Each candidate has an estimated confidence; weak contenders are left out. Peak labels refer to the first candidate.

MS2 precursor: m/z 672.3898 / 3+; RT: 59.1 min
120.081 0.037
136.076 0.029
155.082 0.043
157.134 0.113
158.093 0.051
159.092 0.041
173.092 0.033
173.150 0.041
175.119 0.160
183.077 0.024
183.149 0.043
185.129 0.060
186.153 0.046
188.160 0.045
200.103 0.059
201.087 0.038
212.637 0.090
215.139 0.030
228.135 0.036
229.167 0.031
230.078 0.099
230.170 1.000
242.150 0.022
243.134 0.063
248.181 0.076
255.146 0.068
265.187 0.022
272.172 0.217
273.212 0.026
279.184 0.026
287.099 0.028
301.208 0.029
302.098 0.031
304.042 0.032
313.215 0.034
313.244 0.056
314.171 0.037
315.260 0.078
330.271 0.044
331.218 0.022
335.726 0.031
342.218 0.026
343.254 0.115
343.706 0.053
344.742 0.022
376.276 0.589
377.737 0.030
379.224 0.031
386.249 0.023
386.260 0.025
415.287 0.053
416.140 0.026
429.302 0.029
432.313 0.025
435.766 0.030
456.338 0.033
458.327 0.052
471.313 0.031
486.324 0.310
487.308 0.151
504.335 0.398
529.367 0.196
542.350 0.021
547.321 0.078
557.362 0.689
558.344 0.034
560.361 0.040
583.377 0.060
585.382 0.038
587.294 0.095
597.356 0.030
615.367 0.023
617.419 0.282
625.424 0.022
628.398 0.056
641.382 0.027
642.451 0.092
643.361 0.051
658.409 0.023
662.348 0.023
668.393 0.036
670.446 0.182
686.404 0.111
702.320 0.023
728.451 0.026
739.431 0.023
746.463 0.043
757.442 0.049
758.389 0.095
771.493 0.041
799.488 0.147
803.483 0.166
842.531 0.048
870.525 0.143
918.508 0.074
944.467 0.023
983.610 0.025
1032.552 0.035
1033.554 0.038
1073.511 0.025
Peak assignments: y(1) +K[TMT6plex] 376.276, y(2) +Q 504.335, y(3) +L 617.419, y(4) +E 746.463, y(5) +G 803.483, y(6) +D 918.508, y(7) +N 1032.552, b(2) +K[TMT6plex]G 415.287, b(3) +A 486.324, b(4) +A 557.362, b(4) 2+ 279.184, b(5) +I 670.446, b(5) 2+ 335.726, b(6) +E 799.488, b(7) +A 870.525, b(7) 2+ 435.766, b(8) +L 983.610, y(2)-NH3 487.308, y(4)-H2O 728.451, a(1) 330.271, a(3) 458.327, a(4) 529.367, a(5) 642.451, a(6) 771.493, a(7) 842.531, internal-AI-CO 157.134, internal-EA-CO 173.092, internal-EA-H2O 183.077, internal-AI 185.129, internal-GAA 200.103, internal-EA 201.087, internal-IE-CO 215.139, internal-LN 228.135, internal-ND 230.078, internal-LQ 242.150, internal-IE 243.134, internal-NDG 287.099, internal-DGE 302.098, internal-AIE 314.171, internal-NDGE 416.140, intact tag 230.170, y(7) isotope 1033.554
Interpretation: K[TMT6plex]GAAIEALNDGELQK[TMT6plex] (prob. 99%)
Modifications: a TMT 6/10/11-plex tag on K1 and a TMT 6/10/11-plex tag on K15; Error: +0.6 ppm; Share of listed intensity explained: 67%; Bonds covered: 13 of 14; Protein: Hsc70-interacting protein (St13, Q99L47); Protein positions: 117-131; Species: Mus musculus; Neutral mass: 2014.148 Da; Stretches of unproven order: K1-G2

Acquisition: Species of origin: Mus musculus. Experimental condition: material: liver. The protease here was trypsin. The experiment used Q Exactive HF as its mass spectrometer.